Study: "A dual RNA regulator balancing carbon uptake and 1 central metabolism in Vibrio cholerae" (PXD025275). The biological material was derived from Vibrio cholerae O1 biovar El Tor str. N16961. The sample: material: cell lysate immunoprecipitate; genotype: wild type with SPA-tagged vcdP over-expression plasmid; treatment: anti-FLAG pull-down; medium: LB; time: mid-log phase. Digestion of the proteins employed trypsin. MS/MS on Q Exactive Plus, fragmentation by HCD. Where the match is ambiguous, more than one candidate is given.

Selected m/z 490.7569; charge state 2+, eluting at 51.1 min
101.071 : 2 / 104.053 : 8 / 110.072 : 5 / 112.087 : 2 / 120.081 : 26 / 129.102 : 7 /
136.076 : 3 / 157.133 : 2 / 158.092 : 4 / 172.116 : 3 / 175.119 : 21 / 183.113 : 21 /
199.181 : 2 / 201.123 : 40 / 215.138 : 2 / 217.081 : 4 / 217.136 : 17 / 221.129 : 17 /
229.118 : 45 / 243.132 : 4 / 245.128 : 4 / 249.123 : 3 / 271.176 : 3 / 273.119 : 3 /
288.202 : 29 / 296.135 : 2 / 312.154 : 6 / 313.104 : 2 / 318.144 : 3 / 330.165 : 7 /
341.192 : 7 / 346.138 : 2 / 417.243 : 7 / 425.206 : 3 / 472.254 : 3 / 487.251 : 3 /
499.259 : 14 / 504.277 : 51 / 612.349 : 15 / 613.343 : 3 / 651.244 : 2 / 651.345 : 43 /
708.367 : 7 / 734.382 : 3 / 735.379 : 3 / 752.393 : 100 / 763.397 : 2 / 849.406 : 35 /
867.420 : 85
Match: IDTFSELR
Probability correct: 0.99
Modified residues: none
Error: +1.8 ppm
Matched intensity: 79%
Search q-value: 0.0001
Species: Vibrio cholerae
Measured neutral mass: 979.499 Da
Order taken from the database: none
Peak assignments:
101.071 : 2 "unknown" / 104.053 : 8 "unknown" / 110.072 : 5 "unknown" / 112.087 : 2 "imm(R-NH3)" / 120.081 : 26 "imm(F)" / 129.102 : 7 "unknown" /
136.076 : 3 "unknown" / 157.133 : 2 "unknown" / 158.092 : 4 "y1-NH3" / 172.116 : 3 "unknown" / 175.119 : 21 "y1" / 183.113 : 21 "unknown" /
199.181 : 2 "unknown" / 201.123 : 40 "a2" / 215.138 : 2 "int(EL-CO)" / 217.081 : 4 "int(DT)" / 217.136 : 17 "unknown" / 221.129 : 17 "int(TF-CO)" /
229.118 : 45 "b2" / 243.132 : 4 "int(EL)" / 245.128 : 4 "unknown" / 249.123 : 3 "int(TF)" / 271.176 : 3 "y2-NH3" / 273.119 : 3 "unknown" /
288.202 : 29 "y2" / 296.135 : 2 "unknown" / 312.154 : 6 "b3-H2O" / 313.104 : 2 "unknown" / 318.144 : 3 "unknown" / 330.165 : 7 "b3" /
341.192 : 7 "unknown" / 346.138 : 2 "unknown" / 417.243 : 7 "y3" / 425.206 : 3 "y7-H2O²⁺" / 472.254 : 3 "unknown" / 487.251 : 3 "y4-NH3" /
499.259 : 14 "unknown" / 504.277 : 51 "y4" / 612.349 : 15 "unknown" / 613.343 : 3 "unknown" / 651.244 : 2 "unknown" / 651.345 : 43 "y5" /
708.367 : 7 "unknown" / 734.382 : 3 "y6-H2O" / 735.379 : 3 "unknown" / 752.393 : 100 "y6" / 763.397 : 2 "unknown" / 849.406 : 35 "y7-H2O" /
867.420 : 85 "y7"